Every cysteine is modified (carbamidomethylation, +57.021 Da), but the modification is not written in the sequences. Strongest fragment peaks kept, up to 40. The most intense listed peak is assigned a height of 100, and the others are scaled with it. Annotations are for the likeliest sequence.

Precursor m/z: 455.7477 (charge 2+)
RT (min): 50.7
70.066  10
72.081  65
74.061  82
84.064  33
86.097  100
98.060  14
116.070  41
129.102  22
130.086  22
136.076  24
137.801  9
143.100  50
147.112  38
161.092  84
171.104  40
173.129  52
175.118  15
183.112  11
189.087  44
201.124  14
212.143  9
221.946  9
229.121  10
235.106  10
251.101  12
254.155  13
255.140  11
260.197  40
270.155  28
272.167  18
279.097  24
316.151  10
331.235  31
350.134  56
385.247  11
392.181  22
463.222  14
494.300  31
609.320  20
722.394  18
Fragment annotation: y1 147.112, y2 260.197, y3 331.235, y4 494.300, y5 609.320, y6 722.394, b2 189.087, y1-18 129.102, y1-17 130.086, a1 74.061, a2 161.092, int(SI-28) 173.129, int(SI-18) 183.112, int(SI) 201.124, int(YA) 235.106, int(DY-28) 251.101, int(DY) 279.097, int(SID) 316.151, int(DYA) 350.134, int(IDY) 392.181, int(IDYA) 463.222, Imm-L/I 86.097, Imm-Y 136.076
Top candidate: TSIDYALK
Chance of being right: 99%
Modified residues: none; Calculated mass: 909.4807 Da; Precursor error: +0.1 ppm; Intensity explained: 67%; Bond coverage: 6 of 7; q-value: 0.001; Taxon: Streptococcus pneumoniae; Neutral mass: 909.481 Da

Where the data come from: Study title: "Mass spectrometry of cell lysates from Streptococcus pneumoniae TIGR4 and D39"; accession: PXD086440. Organisms in this study: Streptococcus pneumoniae TIGR4 and Streptococcus pneumoniae D39. Experimental condition: strain: D39; genotype: wild type; material: cell lysate; extract: size-exclusion fractions 4-5, >10 kDa, SDS-PAGE band. For digestion, trypsin was used. Instrument = Q Exactive HF.